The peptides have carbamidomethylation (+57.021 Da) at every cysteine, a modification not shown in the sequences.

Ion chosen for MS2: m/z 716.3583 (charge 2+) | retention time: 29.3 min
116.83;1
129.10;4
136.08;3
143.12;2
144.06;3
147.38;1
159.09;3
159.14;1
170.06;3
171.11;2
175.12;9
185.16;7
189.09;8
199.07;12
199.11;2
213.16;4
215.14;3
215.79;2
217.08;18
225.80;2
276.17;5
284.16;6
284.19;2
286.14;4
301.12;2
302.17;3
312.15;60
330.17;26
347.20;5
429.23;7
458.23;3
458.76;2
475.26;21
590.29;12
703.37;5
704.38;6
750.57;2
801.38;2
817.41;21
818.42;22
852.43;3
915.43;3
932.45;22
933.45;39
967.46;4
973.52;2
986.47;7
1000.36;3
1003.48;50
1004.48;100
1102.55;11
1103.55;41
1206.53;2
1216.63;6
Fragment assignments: {"175.12": "y1 +R", "276.17": "y2 +T", "347.20": "y3 +A", "475.26": "y4 +Q", "590.29": "y5 +D", "703.37": "y6 +L", "817.41": "y7 +N", "932.45": "y8 +D", "1003.48": "y9 +A", "1102.55": "y10 +V", "217.08": "b2 +DT", "330.17": "b3 +L", "429.23": "b4 +V", "458.23": "y4-17", "199.07": "b2-18", "312.15": "b3-18", "189.09": "a2", "302.17": "a3", "143.12": "internal VA-28", "171.11": "internal VA", "185.16": "internal LV-28", "213.16": "internal LV", "215.14": "internal TL", "284.19": "internal LVA", "286.14": "internal VAD", "818.42": "y7 iso1"}
Interpretation: DTLVADNLDQATR
Confidence in the match: confident
Alternatives: none found
PTMs: none
Elemental formula: C58H98N18O24
Theoretical neutral mass: 1430.7001 Da
Precursor error: +1.3 ppm
Cleavages seen: 11 of 12
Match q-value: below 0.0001
Taxon: Homo sapiens

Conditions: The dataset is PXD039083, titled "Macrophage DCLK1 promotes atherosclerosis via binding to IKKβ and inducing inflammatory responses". Organism of origin: Homo sapiens. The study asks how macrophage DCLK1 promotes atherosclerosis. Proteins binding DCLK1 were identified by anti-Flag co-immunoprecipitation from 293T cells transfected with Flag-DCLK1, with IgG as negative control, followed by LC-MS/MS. Conditions of this sample: strain: HEK293T; material: cell lysate immunoprecipitate; genotype: Flag-DCLK1 overexpression; extract: co-immunoprecipitation. enzyme=trypsin. Precursors were fragmented using HCD; instrument: Q Exactive Plus.